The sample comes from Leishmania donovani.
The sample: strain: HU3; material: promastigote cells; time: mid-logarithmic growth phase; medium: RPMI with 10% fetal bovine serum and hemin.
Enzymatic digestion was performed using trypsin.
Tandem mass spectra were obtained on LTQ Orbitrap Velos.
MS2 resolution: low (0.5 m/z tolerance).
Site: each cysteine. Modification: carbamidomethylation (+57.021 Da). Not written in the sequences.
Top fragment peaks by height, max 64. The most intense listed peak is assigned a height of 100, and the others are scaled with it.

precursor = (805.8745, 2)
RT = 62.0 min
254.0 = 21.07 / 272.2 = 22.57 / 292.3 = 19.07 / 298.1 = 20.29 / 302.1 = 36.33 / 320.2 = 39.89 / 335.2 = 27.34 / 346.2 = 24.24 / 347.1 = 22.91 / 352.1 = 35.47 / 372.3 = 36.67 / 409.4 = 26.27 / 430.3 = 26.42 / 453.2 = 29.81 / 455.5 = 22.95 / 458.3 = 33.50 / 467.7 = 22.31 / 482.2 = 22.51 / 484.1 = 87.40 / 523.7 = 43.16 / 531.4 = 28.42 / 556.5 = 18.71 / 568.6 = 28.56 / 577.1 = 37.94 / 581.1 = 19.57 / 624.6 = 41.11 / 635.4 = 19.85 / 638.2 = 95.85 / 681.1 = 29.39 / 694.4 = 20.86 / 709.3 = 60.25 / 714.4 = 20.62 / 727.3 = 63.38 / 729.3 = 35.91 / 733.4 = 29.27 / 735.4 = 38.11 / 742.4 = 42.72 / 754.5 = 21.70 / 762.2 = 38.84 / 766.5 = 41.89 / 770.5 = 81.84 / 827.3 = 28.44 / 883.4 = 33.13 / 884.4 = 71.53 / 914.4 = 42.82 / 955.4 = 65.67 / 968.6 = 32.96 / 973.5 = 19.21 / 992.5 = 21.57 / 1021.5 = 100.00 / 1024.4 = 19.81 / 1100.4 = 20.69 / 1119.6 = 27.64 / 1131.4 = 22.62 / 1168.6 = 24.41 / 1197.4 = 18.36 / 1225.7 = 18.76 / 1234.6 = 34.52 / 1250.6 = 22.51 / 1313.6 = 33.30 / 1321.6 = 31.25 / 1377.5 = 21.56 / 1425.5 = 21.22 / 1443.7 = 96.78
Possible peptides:
#1 APEGAETAGVHATEEAA, highly likely
Modified residues: none
Monoisotopic mass: 1609.7220 Da
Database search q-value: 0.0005
Measured neutral mass: 1609.734 Da
Stretches of unproven order: P2-E3, G4-T7, H11-E14, E15-A17
Interpreted peaks: 272.2 is y3-H2O; 298.1 is b3; 638.2 is b7-H2O; 709.3 is b8-H2O; 727.3 is b8; 770.5 is y16^2+; 827.3 is y8; 883.4 is b10; 884.4 is y9; 955.4 is y10; 992.5 is a11; 1313.6 is y14; 1321.6 is b14